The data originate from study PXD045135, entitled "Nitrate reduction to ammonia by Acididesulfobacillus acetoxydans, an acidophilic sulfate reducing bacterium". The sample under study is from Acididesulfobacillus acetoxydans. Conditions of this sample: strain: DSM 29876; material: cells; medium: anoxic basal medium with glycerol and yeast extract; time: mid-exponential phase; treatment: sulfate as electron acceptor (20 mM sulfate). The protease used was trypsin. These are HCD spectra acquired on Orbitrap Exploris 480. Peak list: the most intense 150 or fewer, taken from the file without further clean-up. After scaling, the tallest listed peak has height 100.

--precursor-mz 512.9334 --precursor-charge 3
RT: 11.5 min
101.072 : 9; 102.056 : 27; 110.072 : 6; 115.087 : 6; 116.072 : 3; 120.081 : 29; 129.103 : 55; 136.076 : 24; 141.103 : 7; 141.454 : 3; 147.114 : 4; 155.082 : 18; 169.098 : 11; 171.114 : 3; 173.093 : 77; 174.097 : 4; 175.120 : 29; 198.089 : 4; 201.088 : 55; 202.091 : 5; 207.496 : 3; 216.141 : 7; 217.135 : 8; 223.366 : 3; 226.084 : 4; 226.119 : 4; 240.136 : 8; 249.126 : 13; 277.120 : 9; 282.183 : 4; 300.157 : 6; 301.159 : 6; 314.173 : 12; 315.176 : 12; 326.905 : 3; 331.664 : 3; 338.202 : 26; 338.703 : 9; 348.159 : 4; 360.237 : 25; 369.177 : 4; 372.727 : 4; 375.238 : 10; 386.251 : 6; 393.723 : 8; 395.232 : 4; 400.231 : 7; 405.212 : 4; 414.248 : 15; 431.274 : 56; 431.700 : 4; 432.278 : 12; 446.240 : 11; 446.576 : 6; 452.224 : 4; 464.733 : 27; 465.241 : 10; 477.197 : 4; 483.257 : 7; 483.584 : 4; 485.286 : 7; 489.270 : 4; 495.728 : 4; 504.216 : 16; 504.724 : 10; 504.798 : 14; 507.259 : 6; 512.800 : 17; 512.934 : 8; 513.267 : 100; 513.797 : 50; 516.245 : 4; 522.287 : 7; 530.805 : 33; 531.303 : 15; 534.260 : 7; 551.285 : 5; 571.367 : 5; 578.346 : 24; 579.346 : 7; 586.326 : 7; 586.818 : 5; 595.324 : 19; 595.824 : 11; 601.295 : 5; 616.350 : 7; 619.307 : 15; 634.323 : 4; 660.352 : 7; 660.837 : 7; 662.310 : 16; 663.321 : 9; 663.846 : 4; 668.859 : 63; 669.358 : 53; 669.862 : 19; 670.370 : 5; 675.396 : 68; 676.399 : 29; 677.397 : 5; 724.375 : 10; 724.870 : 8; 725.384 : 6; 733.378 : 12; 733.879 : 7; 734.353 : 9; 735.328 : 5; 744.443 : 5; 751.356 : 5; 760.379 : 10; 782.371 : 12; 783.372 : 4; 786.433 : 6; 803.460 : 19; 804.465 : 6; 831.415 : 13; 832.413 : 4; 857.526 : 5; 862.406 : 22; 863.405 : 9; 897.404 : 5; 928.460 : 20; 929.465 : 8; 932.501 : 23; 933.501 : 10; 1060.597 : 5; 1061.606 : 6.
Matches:
- AEFEKEQPFAGKR 0.99
Modified residues: none
Elemental formula: C69H105N19O21
Mass error: +3.3 ppm
Explained intensity: 58%
Bond coverage: 11 of 12
Source protein: Adenosylhomocysteinase (ahcY, A0A8S0W2Z2)
Location: 43-55
Measured neutral mass: 1535.778 Da
Order taken from the database: G11-K12
Interpreted peaks: 173.093 = a(2), 675.396 = y(6), 668.859 = y(11)++, 431.274 = y(4), 201.088 = b(2), 669.358 = y(11)++ isotope, 530.805 = y(9)++, 676.399 = y(6) isotope, 175.120 = y(1), 120.081 = immonium F, 102.056 = immonium E, 338.202 = y(6)++, 360.237 = y(3), 578.346 = y(5), 932.501 = y(8), 862.406 = b(7), 595.324 = y(10)++, 803.460 = y(7), 669.862 = y(11)++ 2nd isotope, 531.303 = y(9)++ isotope, 414.248 = y(4)-NH3, 249.126 = int(EF-CO), 432.278 = y(4) isotope, 733.378 = y(12)++, 446.240 = y(11)+++, 595.824 = y(10)++ isotope, 724.375 = y(12)-H2O++, 933.501 = y(8) isotope, 101.072 = immonium Q, 338.703 = y(6)++ isotope, 863.405 = b(7) isotope, 277.120 = int(EF), 724.870 = y(12)-H2O++ isotope, 512.934 = precursor+++, 393.723 = y(7)-NH3++, 660.352 = y(11)-NH3++, 579.346 = y(5) isotope, 534.260 = int(EFEK), 522.287 = y(9)-NH3++, 483.257 = int(KEQP), 216.141 = y(4)++, 733.879 = y(12)++ isotope, 586.326 = y(10)-H2O++, 446.576 = y(11)+++ isotope, 786.433 = y(7)-NH3, 804.465 = y(7) isotope, 1061.606 = y(9) isotope, 507.259 = precursor-NH3+++, 677.397 = y(6) 2nd isotope, 670.370 = y(11)++ 3rd isotope, 1060.597 = y(9), 202.091 = b(2) isotope, 586.818 = y(10)-NH3++, 174.097 = a(2) isotope, 348.159 = b(3), 226.119 = int(QP), 431.700 = b(7)++, 477.197 = b(4)